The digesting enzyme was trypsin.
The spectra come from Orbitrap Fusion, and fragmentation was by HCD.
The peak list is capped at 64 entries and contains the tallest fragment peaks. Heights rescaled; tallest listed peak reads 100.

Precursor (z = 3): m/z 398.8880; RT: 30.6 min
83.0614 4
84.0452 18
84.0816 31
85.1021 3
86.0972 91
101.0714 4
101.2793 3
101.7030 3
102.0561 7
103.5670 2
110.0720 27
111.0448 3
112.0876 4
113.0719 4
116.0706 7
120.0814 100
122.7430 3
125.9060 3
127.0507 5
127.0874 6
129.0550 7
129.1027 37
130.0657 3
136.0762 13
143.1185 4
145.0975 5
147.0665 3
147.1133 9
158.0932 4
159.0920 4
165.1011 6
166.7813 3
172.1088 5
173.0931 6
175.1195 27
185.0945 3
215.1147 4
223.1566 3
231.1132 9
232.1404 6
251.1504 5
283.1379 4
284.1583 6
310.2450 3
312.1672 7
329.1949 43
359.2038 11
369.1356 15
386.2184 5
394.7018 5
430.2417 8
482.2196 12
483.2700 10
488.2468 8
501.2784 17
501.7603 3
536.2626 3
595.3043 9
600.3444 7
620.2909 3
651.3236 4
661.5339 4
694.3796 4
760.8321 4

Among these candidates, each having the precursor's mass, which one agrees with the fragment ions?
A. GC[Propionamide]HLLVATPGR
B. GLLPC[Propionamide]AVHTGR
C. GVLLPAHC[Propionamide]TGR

Result: A, GC[Propionamide]HLLVATPGR. Ion types: b and y; matched: 11 for A, 2 for B and 2 for C.

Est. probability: 99%
Annotation:
- Imm-L/I, 86.0972
- Imm-H, 110.0720
- Imm-R-NH3, 112.0876
- internal-AT-CO, 145.0975
- y1-NH3, 158.0932
- y3(2+), 165.1011
- internal-AT, 173.0931
- y1, 175.1195
- y2-NH3, 215.1147
- internal-HL-CO, 223.1566
- y2, 232.1404
- internal-HL, 251.1504
- y3-NH3, 312.1672
- y3, 329.1949
- b3, 369.1356
- y4, 430.2417
- b4, 482.2196
- y5-H2O, 483.2700
- y5, 501.2784
- b10-H2O(2+), 501.7603
- b5, 595.3043
- y6, 600.3444
- b6, 694.3796